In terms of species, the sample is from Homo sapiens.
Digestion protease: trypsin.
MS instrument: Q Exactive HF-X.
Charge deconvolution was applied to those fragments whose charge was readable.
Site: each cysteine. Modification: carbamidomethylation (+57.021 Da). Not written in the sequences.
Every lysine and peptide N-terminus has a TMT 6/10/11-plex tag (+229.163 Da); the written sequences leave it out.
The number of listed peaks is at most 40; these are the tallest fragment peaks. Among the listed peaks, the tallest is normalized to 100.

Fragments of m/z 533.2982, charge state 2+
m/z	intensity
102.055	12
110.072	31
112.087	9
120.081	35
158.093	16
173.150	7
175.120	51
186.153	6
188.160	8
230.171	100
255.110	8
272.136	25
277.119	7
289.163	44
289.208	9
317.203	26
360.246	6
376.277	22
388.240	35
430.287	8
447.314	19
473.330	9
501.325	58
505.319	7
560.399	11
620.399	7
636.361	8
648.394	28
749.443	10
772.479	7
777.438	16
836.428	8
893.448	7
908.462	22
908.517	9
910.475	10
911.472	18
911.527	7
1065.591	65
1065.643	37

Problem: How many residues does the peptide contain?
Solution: 7 residues long.

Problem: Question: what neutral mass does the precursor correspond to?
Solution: Using (m/z − 1.00728) × 2, the mass is 1064.582 Da.

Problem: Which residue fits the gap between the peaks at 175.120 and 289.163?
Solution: Observed 114.043, residue mass 114.043, matched to asparagine (N).

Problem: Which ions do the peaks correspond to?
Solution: 175.120 y1 | 289.163 y2 | 317.203 b1 | 388.240 b2 | 501.325 b3 | 648.394 b4 | 777.438 b5 | 158.093 y1-NH3 | 272.136 y2-NH3 | 289.208 a1 | 360.246 a2 | 473.330 a3 | 620.399 a4 | 749.443 a5 | 1065.591 prec | 277.119 int. FE | 102.055 immonium E | 112.087 immonium R-NH3 | 120.081 immonium F | 230.171 tag ion

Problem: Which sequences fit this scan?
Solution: SALFENR
Match confidence: almost certain, 99%

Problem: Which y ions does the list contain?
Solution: y1 and y2.

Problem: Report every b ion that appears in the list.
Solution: b1, b2, b3, b4 and b5.

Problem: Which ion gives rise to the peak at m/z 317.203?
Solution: m/z 317.203 = b1; the first residue (S), charge 1+.